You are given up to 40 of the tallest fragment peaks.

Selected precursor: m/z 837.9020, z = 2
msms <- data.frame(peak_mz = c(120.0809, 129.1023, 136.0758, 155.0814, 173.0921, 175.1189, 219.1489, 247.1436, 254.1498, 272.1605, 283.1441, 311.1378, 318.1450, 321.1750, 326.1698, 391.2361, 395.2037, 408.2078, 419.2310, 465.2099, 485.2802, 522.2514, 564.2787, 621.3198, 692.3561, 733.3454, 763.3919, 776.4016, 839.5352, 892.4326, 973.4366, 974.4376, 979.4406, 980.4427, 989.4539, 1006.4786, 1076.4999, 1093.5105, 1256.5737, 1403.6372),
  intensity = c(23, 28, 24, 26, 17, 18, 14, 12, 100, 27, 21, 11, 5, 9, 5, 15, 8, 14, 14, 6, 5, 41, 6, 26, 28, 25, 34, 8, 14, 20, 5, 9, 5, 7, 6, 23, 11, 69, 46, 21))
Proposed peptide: ATVFYSNEAAVNSSSK 99%
Mods: none | Theoretical neutral mass: 1673.7897 Da | Explained intensity: 84% | Backbone bonds with an ion: 12 of 15 | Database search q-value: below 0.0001 | Residues the ladder does not order: A1-T2, S14-K16
Explained peaks:
321.1750  y3
408.2078  y4
522.2514  y5
621.3198  y6
692.3561  y7
763.3919  y8
892.4326  y9
1006.4786  y10
1093.5105  y11
1256.5737  y12
1403.6372  y13
173.0921  b2
272.1605  b3
419.2310  b4
129.1023  y1-H2O
989.4539  y10-NH3
155.0814  b2-H2O
254.1498  b3-H2O
564.2787  b5-H2O
391.2361  a4
219.1489  int(VF-CO)
247.1436  int(VF)
283.1441  int(FY-CO)
311.1378  int(FY)
120.0809  imm F
136.0758  imm Y

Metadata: The origin of the sample is Mus musculus. Recorded for this sample: material: nuclear extract; extract: GFP-trap immunoprecipitate. The peptides result from digestion with trypsin. The fragmentation method was HCD, and the measurements were made on Q Exactive HF-X.